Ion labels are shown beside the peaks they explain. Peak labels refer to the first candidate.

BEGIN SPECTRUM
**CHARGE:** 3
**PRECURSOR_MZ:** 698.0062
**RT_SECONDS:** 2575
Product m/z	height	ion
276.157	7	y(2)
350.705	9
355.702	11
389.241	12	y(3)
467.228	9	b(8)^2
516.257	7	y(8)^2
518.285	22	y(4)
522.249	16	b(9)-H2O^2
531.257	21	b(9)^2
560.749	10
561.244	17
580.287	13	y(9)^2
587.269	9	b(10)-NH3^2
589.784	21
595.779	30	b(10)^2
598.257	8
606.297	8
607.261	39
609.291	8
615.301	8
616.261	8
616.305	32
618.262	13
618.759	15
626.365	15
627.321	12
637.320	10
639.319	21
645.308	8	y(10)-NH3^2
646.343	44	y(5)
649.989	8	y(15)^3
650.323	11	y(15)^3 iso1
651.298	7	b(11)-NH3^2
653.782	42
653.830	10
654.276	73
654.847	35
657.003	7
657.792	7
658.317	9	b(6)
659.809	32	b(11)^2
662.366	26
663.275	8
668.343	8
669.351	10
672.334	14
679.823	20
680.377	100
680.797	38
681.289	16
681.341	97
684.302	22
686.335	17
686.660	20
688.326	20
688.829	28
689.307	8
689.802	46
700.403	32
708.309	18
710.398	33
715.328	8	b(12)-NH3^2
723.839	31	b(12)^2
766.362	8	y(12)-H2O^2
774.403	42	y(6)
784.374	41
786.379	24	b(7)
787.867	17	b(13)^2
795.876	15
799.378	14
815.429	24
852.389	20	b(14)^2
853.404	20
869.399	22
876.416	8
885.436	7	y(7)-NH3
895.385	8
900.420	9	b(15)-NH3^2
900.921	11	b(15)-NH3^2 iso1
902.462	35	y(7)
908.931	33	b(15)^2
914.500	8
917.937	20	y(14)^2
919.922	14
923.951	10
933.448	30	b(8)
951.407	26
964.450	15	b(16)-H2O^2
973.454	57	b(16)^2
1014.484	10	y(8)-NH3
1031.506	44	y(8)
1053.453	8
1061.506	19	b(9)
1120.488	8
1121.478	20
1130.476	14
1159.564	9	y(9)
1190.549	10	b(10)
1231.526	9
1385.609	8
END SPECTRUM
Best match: GSLERDQFQEQQQELEK (99%)
Modified residues: none
Elemental formula: C87H138N26O34
Calculated monoisotopic mass: 2090.9869 Da
Error: +4.7 ppm
Matched intensity: 36%
Bonds covered: 13 of 16
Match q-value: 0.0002

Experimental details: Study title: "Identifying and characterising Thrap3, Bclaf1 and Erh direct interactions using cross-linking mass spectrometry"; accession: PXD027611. organism=Mus musculus. Conditions of this sample: strain: mouse embryonic stem cells; material: nuclear extract; treatment: DSSO cross-linking; extract: anti-ARID1A immunoprecipitation, high-pH reversed-phase fractionated. The digest was prepared with trypsin. Instrument: Orbitrap Fusion Lumos, CID.